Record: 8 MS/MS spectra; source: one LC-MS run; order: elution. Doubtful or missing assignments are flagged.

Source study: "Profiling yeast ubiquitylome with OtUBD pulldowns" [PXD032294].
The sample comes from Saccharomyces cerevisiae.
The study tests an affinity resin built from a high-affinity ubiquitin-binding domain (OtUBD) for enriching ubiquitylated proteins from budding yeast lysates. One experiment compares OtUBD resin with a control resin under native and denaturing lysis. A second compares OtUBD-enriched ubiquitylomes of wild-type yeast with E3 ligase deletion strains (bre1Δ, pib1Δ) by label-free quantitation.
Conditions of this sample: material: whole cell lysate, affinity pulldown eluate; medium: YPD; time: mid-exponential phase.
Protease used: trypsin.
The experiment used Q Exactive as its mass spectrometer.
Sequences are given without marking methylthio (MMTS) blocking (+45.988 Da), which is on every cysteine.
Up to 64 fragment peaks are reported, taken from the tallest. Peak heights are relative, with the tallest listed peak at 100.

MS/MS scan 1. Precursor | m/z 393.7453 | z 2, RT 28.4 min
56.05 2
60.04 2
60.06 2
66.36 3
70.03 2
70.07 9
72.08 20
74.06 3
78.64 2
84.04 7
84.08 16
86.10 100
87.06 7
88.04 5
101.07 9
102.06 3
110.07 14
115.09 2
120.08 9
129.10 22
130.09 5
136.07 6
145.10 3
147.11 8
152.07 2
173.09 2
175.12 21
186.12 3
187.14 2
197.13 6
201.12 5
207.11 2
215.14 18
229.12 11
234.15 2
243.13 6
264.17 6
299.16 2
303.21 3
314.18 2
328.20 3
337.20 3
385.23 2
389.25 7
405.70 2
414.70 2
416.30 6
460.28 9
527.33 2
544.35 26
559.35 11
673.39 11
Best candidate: LNVALTR (prob. 75%); else another sequence or form (prob. 25%)
Measured neutral mass: 785.476 Da
Peak identities: V immonium 72.08, T immonium 74.06, L/I immonium 86.10, N immonium 87.06, y1 175.12, internal LT-CO 187.14, internal LT-H2O 197.13, internal LT 215.14, y6-H2O(2+) 328.20, y6(2+) 337.20, parent-NH3(2+) 385.23, y3 389.25, y4 460.28, y5 559.35, y6 673.39

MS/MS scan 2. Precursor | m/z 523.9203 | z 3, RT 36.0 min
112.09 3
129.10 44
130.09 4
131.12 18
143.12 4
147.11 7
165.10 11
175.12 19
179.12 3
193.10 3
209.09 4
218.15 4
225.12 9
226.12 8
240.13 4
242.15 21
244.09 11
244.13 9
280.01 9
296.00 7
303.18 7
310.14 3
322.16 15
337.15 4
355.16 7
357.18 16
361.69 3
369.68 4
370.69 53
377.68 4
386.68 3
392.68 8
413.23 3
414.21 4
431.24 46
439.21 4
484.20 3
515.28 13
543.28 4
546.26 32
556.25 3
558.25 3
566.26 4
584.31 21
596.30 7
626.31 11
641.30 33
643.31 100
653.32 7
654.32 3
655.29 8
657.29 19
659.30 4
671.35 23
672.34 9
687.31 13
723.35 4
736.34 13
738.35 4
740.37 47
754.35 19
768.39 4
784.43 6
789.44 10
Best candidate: no peptide assigned
Measured neutral mass: 1568.739 Da

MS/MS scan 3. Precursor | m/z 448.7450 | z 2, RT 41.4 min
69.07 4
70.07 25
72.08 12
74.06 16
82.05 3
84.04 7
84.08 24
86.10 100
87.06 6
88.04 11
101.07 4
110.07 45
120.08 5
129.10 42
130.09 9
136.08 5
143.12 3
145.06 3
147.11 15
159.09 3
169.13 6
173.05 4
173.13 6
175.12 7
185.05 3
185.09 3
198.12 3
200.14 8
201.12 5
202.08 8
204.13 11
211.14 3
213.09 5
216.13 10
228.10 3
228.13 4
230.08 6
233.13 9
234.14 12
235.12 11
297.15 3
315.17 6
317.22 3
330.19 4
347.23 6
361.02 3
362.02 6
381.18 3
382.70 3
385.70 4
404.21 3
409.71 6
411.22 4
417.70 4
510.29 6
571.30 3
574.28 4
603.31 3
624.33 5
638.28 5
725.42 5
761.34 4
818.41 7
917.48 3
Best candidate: unidentified
Measured neutral mass: 895.475 Da

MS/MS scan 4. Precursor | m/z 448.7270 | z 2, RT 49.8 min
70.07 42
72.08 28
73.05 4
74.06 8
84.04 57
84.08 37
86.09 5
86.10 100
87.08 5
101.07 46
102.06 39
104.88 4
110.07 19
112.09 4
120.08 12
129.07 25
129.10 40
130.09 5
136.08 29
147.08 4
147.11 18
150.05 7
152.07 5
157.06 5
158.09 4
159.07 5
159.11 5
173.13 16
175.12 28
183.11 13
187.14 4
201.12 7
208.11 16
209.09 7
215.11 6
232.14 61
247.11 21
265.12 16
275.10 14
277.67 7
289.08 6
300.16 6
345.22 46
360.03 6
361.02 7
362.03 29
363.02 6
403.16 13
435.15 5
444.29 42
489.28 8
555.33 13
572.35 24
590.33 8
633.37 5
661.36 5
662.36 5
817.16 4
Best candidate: none found
Measured neutral mass: 895.439 Da

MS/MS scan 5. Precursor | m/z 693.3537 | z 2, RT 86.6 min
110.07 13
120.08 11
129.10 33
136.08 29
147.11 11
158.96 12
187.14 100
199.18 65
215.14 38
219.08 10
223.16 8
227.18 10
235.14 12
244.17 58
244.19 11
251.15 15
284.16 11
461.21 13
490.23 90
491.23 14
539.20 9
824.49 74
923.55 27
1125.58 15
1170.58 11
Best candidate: unassigned
Measured neutral mass: 1384.693 Da

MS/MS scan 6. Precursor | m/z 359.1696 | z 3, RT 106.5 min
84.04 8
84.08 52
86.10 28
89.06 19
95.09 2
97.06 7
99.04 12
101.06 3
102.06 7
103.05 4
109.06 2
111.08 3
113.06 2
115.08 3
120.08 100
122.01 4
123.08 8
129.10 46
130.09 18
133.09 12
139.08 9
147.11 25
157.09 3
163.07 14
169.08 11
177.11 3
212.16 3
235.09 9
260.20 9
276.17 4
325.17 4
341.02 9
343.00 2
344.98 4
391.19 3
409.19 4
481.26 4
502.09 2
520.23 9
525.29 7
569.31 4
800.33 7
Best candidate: FKFDECIK (prob. 80%); else another sequence or form (prob. 20%)
Measured neutral mass: 1074.487 Da
Peak identities: E-H2O immonium 84.04, K-NH3 immonium 84.08, L/I immonium 86.10, E immonium 102.06, F immonium 120.08, y1-H2O 129.10, y1-NH3 130.09, y1 147.11, y2 260.20, b2 276.17, internal KFD 391.19, y3 409.19, y4-H2O 520.23, y6 800.33

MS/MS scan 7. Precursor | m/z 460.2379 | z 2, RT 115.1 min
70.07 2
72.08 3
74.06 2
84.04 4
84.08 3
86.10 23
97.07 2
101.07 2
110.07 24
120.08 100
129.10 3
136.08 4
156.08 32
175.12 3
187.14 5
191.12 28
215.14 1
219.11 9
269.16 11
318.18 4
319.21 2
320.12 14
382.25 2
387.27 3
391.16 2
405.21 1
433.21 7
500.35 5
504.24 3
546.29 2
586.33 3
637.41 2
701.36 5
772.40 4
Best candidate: KNMEEIR (prob. 30%); else another sequence or form (prob. 70%)
Measured neutral mass: 918.461 Da
Peak identities: E-H2O immonium 84.04, K-NH3 immonium 84.08, L/I immonium 86.10, y1 175.12, y4 546.29

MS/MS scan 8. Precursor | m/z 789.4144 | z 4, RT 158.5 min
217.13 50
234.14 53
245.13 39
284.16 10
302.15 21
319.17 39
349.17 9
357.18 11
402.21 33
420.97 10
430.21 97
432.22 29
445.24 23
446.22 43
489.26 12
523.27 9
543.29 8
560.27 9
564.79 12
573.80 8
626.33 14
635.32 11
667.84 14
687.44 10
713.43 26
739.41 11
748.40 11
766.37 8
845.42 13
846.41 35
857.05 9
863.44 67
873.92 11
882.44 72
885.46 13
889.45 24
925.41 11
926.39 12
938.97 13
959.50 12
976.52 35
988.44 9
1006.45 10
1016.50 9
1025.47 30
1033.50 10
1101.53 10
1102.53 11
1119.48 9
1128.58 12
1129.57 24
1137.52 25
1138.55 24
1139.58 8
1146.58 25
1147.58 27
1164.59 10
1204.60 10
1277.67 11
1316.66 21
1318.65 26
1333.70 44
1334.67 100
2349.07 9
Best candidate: unassigned
Measured neutral mass: 3153.628 Da